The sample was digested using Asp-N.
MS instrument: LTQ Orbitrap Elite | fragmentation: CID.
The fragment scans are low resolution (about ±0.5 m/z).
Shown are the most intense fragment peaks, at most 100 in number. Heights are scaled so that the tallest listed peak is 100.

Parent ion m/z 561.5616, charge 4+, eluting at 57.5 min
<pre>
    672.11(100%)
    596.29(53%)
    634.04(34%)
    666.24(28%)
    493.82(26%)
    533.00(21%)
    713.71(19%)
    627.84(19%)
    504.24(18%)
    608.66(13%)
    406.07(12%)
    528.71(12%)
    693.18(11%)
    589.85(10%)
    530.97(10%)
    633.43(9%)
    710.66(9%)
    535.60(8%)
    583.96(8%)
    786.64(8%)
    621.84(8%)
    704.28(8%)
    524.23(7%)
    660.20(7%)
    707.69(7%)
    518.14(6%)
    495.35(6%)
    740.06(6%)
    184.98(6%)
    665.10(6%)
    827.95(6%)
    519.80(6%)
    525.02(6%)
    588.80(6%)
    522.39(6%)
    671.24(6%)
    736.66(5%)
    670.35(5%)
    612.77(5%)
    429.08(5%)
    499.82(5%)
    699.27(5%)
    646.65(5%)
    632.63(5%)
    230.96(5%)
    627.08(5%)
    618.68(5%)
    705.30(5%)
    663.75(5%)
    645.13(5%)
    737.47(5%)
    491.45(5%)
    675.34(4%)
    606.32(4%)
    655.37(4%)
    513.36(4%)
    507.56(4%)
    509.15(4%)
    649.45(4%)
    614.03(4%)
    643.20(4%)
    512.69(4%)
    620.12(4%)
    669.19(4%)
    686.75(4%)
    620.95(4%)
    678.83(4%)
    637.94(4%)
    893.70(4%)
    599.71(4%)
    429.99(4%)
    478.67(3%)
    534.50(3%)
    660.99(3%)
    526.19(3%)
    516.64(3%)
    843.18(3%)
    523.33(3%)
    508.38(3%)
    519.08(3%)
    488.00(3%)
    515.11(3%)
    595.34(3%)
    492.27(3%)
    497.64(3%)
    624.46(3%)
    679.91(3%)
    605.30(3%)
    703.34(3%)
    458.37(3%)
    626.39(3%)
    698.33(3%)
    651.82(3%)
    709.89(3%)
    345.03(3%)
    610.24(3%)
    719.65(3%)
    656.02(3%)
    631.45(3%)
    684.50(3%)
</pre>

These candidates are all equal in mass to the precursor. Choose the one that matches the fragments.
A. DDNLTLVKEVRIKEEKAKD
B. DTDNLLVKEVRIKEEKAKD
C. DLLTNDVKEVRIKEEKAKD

The answer is A. Matched b and y ions: 25 for A, 21 for B and 19 for C.

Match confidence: 99%
Fragment annotation: [(345.03, "b(3)+"), (406.07, "y(10)+++"), (596.29, "y(15)+++"), (608.66, "y(10)++"), (633.43, "b(11)-H2O++"), (672.11, "y(17)+++ or b(6)+")]